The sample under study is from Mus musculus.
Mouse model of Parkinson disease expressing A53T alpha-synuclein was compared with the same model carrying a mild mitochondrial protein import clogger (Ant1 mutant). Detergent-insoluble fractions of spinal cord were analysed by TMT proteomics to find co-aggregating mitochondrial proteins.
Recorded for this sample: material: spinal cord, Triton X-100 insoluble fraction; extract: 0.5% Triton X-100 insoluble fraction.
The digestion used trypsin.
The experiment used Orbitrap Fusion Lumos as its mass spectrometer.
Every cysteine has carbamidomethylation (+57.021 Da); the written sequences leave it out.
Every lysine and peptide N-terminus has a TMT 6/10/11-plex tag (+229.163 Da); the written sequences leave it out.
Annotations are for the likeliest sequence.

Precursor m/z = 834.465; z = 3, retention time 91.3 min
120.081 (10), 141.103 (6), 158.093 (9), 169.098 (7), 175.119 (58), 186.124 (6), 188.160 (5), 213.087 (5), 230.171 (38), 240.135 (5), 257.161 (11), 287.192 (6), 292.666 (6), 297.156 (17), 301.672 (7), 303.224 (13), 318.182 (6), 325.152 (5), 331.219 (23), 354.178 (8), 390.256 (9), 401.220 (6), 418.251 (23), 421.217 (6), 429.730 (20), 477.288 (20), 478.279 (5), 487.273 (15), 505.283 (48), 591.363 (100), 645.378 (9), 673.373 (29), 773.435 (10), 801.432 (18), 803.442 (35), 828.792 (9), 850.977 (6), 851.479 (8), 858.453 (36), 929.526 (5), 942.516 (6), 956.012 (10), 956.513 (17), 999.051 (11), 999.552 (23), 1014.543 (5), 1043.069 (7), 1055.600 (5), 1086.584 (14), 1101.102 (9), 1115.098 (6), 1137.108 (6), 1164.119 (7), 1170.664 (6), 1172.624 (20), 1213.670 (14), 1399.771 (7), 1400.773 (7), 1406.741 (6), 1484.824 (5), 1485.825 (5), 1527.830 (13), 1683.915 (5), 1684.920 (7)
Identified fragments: 591.36 -> y5 | 175.12 -> y1 | 505.28 -> b3 | 230.17 -> intact tag | 858.45 -> b7 | 803.44 -> y7 | 673.37 -> b5 | 418.25 -> b2 | 331.22 -> b1 | 999.55 -> y20(2+) 13C | 477.29 -> a3 | 801.43 -> b6 | 297.16 -> PAQ internal | 956.51 -> b18(2+) 13C | 487.27 -> b3-18 | 1213.67 -> y11-17 | 303.22 -> a1 | 1527.83 -> y15-17 | 999.05 -> y20(2+) | 257.16 -> y2-17 | 120.08 -> Imm-F | 956.01 -> b18(2+) | 773.44 -> a6 | 390.26 -> a2 | 645.38 -> a5 | 828.79 -> precursor-17(3+) | 158.09 -> y1-17 | 851.48 -> y17(2+) 13C | 354.18 -> PAQG internal | 1400.77 -> y13-17 13C | 169.10 -> PA internal | 1684.92 -> y17-17 13C | 1399.77 -> y13-17 | 318.18 -> LGF internal | 942.52 -> y8-17 | 141.10 -> PA-28 internal | 850.98 -> y17(2+) | 213.09 -> PD internal | 1055.60 -> y9-17 | 1014.54 -> b9 | 478.28 -> y4 | 1683.92 -> y17-17
Putative IDs:
1) TSSPAQGVGASVSALRPDLGFVR: confident, 99%
Elemental formula: C106[13C]4H182N31[15N]O34
Theoretical neutral mass: 2500.3601 Da
Cleavages seen: 11 of 22
Source protein: Plasmolipin (Pllp, Q9DCU2)
Organism: Mus musculus
Measured neutral mass: 2500.373 Da